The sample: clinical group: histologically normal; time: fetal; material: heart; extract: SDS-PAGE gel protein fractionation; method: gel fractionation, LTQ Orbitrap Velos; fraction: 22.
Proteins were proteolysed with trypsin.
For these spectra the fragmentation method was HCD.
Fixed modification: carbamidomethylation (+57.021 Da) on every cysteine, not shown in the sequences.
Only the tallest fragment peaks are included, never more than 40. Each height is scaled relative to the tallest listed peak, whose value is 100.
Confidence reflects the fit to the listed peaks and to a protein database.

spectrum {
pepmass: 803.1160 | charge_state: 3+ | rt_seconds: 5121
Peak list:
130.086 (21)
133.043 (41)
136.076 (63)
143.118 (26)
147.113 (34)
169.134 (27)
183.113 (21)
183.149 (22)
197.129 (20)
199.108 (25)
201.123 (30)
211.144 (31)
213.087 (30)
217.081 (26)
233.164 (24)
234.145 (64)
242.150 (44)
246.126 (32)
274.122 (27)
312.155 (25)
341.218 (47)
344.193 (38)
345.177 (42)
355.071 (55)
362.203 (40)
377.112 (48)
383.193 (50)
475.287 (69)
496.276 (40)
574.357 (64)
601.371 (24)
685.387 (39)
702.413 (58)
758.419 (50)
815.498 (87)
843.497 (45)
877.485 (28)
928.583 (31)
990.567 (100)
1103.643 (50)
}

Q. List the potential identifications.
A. IPVKYLEFISECIIQVLQSK (99%)

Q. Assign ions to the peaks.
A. 990.567 (b8); 815.498 (y7); 475.287 (y4); 234.145 (y2); 574.357 (y5); 136.076 (imm(Y)); 702.413 (y6); 1103.643 (b9); 377.112 (int. SEC); 341.218 (int. IQV); 843.497 (b7); 242.150 (int. IQ); 345.177 (y3-NH3); 133.043 (imm(C(cam))); 362.203 (y3); 685.387 (y6-NH3); 344.193 (y3-H2O); 147.113 (y1); 246.126 (int. CI-CO); 211.144 (b2); 928.583 (y8); 201.123 (int. IS); 274.122 (int. CI); 169.134 (int. PV-CO); 217.081 (int. SE); 601.371 (b5); 183.149 (a2); 130.086 (y1-NH3); 183.113 (int. IS-H2O); 197.129 (int. PV)

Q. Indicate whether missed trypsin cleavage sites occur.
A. 1, on the C-terminal side of K4.

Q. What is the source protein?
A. Myoglobin (MB, P02144), residues 100 to 119.